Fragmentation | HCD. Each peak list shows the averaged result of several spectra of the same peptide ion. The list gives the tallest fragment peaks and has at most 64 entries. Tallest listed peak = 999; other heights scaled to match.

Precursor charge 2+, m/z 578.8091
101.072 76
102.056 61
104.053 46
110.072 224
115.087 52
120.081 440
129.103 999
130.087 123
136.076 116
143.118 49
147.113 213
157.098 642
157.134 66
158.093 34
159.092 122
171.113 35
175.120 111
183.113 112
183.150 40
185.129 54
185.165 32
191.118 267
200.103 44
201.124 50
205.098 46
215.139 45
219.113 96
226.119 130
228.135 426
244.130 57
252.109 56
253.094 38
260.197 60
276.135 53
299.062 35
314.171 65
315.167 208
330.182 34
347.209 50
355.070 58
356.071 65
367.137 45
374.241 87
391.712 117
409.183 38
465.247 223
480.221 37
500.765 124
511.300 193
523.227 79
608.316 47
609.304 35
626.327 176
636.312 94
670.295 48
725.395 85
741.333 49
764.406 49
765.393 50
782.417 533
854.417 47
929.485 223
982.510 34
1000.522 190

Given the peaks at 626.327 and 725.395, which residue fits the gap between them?
The spacing comes out at 99.068. That corresponds to valine (V), residue mass 99.068.

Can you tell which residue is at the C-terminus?
Lysine, symbol K.

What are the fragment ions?
147.113 [y(1) +K]; 260.197 [y(2) +L]; 374.241 [y(3) +N]; 511.300 [y(4) +H]; 626.327 [y(5) +D]; 725.395 [y(6) +V]; 782.417 [y(7) +G]; 391.712 [y(7)++]; 929.485 [y(8) +F]; 465.247 [y(8)++]; 1000.522 [y(9) +A]; 500.765 [y(9)++]; 157.098 [b(2) +GV]; 228.135 [b(3) +A]; 130.087 [y(1)-NH3]; 608.316 [y(5)-H2O]; 609.304 [y(5)-NH3]; 764.406 [y(7)-H2O]; 982.510 [y(9)-H2O]; 129.103 [a(2)]; 143.118 [internal-VA-CO]; 171.113 [internal-VA]; 191.118 [internal-AF-CO]; 205.098 [internal-FG]; 219.113 [internal-AF]; 252.109 [internal-HN]; 253.094 [internal-DH]; 276.135 [internal-AFG]; 367.137 [internal-DHN]; 409.183 [internal-GVDH]; 480.221 [internal-DHNL]; 110.072 [imm H]; 120.081 [imm F]

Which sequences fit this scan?
1. GVAFGVDHNLK: confident, 99%

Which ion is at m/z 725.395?
At m/z 725.395: y(6), corresponding to the last 6 residues (VDHNLK), charge 1+.

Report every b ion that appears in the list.
b2 and b3.

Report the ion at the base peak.
The peak at m/z 129.103 is the ion a(2), which here means the first 2 residues (GV), charge 1+, minus CO.